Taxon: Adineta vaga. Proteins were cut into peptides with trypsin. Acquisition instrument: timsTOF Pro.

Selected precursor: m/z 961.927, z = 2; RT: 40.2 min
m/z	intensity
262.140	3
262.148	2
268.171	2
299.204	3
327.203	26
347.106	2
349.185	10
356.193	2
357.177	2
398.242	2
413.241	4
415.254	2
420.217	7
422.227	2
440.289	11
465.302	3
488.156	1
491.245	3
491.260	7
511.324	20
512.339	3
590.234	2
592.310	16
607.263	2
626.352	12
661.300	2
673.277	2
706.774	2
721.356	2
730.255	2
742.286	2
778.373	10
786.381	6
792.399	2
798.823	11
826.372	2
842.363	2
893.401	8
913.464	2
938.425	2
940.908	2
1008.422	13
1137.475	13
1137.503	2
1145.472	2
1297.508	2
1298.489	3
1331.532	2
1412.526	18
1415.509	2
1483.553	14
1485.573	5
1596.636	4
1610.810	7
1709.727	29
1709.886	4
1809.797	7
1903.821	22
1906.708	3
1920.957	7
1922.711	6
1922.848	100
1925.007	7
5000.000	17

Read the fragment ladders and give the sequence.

At charge 2+, a precursor m/z of 961.927 gives a neutral mass of 1921.839 Da.

y series, C-terminal end first, starting from the mass of water plus a proton (19.018):
y2 262.148: +243.130 = perhaps D + K, or R + S (order unknown)
y3 349.185: +87.037 = S
y4 420.217: +71.032 = A
y5 491.260: +71.043 = A
y6 592.310: +101.050 = T
y7 721.356: +129.046 = E
y8 778.373: +57.017 = G
y9 893.401: +115.028 = D
y10 1008.422: +115.021 = D
y11 1137.475: +129.053 = E
y12 1297.508: +160.033 = C(+57.02)
y13 1412.526: +115.018 = D
y14 1483.553: +71.027 = A
y15 1596.636: +113.083 = L/I
y16 1709.727: +113.091 = L/I
Step from the final y ion to the whole peptide (MH+): 213.12 = perhaps G + R, or N + V (order unknown)

The b ladder begins at 1.007 (a proton) and is read from the N-terminus:
b ion 327.203: +326.196 = a gap that this step does not resolve
b ion 440.289: +113.086 = L/I
b ion 511.324: +71.035 = A
b ion 626.352: +115.028 = D
b ion 786.381: +160.029 = C(+57.02)
b ion 1145.472: +359.091 = a gap that this step does not resolve
b ion 1331.532: +186.060 = perhaps W, or A + D, or E + G (order unknown)

The steps fix <213.12>LLADC(cam)EDDGETAAS<243.130>, where a mass stands for residues that they leave open. L stands for leucine or isoleucine, which have the same mass.

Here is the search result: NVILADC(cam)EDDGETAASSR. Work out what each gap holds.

213.12 Da is NV, whose residues add up to 213.111.
243.130 Da is SR, whose residues add up to 243.133.
Total: 1921.832 Da calculated, 1921.839 Da from the precursor.

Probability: 0.99
Assignments: 262.148 y2; 299.204 a3; 327.203 b3; 349.185 y3; 413.241 internal ILAD; 420.217 y4; 440.289 b4; 491.260 y5; 511.324 b5; 592.310 y6; 626.352 b6; 706.774 y13++; 721.356 y7; 742.286 y14++; 778.373 y8; 786.381 b7; 798.823 y15++; 893.401 y9; 1008.422 y10; 1137.475 y11; 1145.472 b10; 1297.508 y12; 1331.532 b12; 1412.526 y13; 1483.553 y14; 1596.636 y15; 1709.727 y16; 1922.848 p